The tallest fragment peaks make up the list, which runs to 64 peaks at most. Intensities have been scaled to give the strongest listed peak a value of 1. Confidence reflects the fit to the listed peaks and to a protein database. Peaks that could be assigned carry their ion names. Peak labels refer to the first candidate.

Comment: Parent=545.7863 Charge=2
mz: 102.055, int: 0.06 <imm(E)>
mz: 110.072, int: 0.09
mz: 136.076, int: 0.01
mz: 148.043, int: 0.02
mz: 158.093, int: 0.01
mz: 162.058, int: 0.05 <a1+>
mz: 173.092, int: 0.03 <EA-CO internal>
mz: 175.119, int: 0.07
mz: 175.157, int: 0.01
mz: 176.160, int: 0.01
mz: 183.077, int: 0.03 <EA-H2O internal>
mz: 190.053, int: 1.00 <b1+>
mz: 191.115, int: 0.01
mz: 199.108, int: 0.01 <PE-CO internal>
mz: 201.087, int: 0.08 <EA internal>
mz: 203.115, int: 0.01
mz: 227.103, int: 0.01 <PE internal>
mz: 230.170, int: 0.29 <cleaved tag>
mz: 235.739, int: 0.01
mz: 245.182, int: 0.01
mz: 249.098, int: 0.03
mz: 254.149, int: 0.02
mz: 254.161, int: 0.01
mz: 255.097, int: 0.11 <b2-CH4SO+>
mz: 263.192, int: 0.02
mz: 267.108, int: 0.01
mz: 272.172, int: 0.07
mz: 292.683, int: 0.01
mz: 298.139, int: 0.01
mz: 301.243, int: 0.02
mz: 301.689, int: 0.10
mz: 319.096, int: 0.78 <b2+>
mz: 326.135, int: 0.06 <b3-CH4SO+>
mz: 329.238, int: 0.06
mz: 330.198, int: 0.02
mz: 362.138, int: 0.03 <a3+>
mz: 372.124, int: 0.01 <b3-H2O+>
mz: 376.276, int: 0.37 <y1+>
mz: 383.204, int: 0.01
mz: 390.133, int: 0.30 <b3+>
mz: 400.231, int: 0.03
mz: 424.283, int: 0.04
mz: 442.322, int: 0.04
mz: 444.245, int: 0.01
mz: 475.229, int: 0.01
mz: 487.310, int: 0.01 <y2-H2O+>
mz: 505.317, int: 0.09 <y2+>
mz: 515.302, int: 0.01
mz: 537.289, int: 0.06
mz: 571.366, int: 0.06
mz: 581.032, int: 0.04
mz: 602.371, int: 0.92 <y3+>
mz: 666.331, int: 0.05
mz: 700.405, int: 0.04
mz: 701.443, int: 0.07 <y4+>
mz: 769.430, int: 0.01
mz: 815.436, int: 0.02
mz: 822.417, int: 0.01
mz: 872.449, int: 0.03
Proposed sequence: [+42.0106]-M[+15.9949]EAVPEK[+229.1629] [secure]
Mods: acetylation on the N-terminus, oxidation on M1 and a TMT 6/10/11-plex tag on K7; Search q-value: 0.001; Organism: Mus musculus; Stretches of unproven order: none

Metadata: This one is from Mus musculus. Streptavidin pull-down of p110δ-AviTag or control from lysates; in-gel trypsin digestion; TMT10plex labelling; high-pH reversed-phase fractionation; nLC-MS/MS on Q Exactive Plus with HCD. Sample conditions: material: CD4+ T cell blasts; extract: streptavidin affinity purification; mixed: p110δ-AviTag vs control pull-down, unstimulated vs TCR-stimulated. The sample was digested using trypsin. Fragment spectra were generated by HCD and measured on Q Exactive Plus.